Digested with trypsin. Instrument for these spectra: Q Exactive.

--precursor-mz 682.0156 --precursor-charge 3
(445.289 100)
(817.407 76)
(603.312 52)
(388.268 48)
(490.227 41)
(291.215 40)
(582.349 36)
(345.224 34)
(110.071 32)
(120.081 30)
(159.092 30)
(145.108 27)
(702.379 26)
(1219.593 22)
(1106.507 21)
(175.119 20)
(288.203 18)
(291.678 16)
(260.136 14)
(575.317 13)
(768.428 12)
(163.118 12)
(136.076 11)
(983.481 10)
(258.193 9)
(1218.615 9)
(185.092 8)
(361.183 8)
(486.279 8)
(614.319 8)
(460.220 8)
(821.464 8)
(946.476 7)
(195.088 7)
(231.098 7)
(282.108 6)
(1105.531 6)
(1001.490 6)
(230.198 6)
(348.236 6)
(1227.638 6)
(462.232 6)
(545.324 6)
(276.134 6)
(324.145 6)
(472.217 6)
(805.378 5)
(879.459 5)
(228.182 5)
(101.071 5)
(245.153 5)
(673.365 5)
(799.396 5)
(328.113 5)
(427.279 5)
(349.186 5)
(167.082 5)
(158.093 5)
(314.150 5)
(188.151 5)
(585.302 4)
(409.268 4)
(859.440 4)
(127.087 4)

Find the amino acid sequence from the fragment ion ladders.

The precursor, m/z 682.0156 with charge state 3+, has neutral mass 2043.025 Da.

The y series goes from the C-terminus, and its starting value is water plus a proton (19.018):
y1 291.215: +272.197 = K(+144.10)
y2 388.268: +97.053 = P
y3 445.289: +57.021 = G
y4 582.349: +137.060 = H
y5 768.428: +186.079 = W
y? 1227.638: +459.210 = an unresolved gap
The last y ion falls 816.39 short of MH+, which corresponds to an unresolved gap

Series: b; read from: N-terminus; start: a proton (1.007):
b1 260.136: +259.129 = a mass that would fit D, after taking off the terminal +144.10
b2 361.183: +101.047 = T
b3 490.227: +129.044 = E
b4 603.312: +113.085 = L/I
b5 702.379: +99.067 = V
b6 817.407: +115.028 = D
b8 1001.490: +184.083 = tentatively P + S, order unknown

Joining the ladders at b 1001.490 and y 768.428: 275.12 = tentatively F + Q, order unknown

Result: [259.129 Da]TELVD[184.083 Da][275.12 Da]WHGPK[iTRAQ4plex], incomplete where a mass is shown. L = Leu or Ile.

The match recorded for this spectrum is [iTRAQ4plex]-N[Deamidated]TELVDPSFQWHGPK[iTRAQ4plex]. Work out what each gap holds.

259.129: [iTRAQ4plex]-N[Deamidated], 259.129 by calculation
184.083: PS, 184.085 by calculation
275.12: FQ, 275.127 by calculation
Calculated mass 2043.031 Da; observed 2043.025 Da.

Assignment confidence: 0.99
Fragment matches:
  101.071 imm Q
  110.071 imm H
  120.081 imm F
  145.108 intact tag
  159.092 imm W
  167.082 PS-18 internal
  185.092 PS internal
  195.088 HG internal
  231.098 TE internal
  260.136 b1
  276.134 FQ internal
  291.215 y1
  291.678 y4^2
  324.145 WH internal
  361.183 b2
  388.268 y2
  427.279 y3-18
  445.289 y3
  460.220 PSFQ internal
  462.232 a3
  472.217 b3-18
  490.227 b3
  575.317 a4
  582.349 y4
  585.302 b4-18
  603.312 b4
  614.319 y9^2
  702.379 b5
  768.428 y5
  799.396 b6-18
  817.407 b6
  879.459 y6-17
  983.481 b8-18
  1001.490 b8
  1227.638 y9